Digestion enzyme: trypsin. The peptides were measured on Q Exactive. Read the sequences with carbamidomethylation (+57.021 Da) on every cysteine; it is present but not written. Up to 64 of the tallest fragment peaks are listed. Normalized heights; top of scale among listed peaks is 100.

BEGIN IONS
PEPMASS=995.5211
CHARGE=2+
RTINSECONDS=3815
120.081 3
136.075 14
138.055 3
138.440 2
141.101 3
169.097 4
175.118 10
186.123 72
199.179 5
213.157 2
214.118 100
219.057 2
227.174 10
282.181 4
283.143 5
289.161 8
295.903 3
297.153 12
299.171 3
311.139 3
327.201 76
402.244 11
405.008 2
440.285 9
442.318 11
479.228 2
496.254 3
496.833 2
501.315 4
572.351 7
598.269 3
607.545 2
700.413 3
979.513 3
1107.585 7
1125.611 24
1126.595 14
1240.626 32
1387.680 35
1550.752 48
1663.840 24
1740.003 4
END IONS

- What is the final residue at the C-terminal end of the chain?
  Arginine, R.

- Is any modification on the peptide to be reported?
  None to report.

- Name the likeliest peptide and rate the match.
  NVIIYFDEPAQQAVINR
Match confidence: confident

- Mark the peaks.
  y1 175.118, y2 289.161, y3 402.244, y4 501.315, y5 572.351, y6 700.413, y11 1240.626, y12 1387.680, y13 1550.752, y14 1663.840, b2 214.118, b3 327.201, b4 440.285, y10-H2O 1107.585, a2 186.123, internal PA-CO 141.101, internal PA 169.097, internal II-CO 199.179, internal VI 213.157, internal II 227.174, internal YF-CO 283.143, internal PAQ 297.153, internal QAV 299.171, internal YF 311.139, imm F 120.081, imm Y 136.075

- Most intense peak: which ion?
  m/z 214.118 is identified as b2, representing the first 2 residues (NV), charge 1+.